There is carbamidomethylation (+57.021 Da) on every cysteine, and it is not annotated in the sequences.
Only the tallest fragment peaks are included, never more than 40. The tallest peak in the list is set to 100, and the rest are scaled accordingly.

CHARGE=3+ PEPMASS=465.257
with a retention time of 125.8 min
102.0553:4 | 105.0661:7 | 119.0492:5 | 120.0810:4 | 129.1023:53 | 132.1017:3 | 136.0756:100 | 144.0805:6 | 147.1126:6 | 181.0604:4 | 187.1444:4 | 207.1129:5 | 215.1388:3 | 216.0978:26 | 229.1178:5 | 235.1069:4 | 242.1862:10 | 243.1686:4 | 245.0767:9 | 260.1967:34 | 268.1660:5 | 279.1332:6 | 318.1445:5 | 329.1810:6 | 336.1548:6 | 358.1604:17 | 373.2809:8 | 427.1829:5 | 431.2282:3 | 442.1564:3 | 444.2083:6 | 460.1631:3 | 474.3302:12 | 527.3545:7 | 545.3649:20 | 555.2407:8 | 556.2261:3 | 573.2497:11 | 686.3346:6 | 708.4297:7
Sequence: SQIDELYATIKI
How sure: confident
Elemental formula: C63H104N14O21; Monoisotopic mass: 1392.7500 Da; Intensity explained: 76%; Bonds covered: 10 of 11; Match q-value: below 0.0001; Protein match: Long-chain-fatty-acid--CoA ligase 1 (Acsl1, P41216); Position in protein: 688-699; Measured neutral mass: 1392.749 Da
Assignments: y1 132.10 | y2 260.20 | y3 373.28 | y3^2 187.14 | y4 474.33 | y5 545.36 | y6 708.43 | b2 216.10 | b3 329.18 | b4 444.21 | b5 573.25 | b6 686.33 | y2-H2O 242.19 | y2-NH3 243.17 | y5-H2O 527.35 | b4-NH3 427.18 | b5-H2O 555.24 | b5-NH3 556.23 | YA-CO internal 207.11 | TI internal 215.14 | ID internal 229.12 | YA internal 235.11 | DE internal 245.08 | YAT-H2O internal 318.14 | YAT internal 336.15 | IDE internal 358.16 | imm. E 102.06 | imm. Y 136.08

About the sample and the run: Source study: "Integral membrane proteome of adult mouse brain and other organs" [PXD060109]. Species of origin: Mus musculus. Recorded for this sample: genotype: wild type; material: kidney; extract: integral membrane fraction (carbonate-extracted); time: adult. Protease for the digest: trypsin.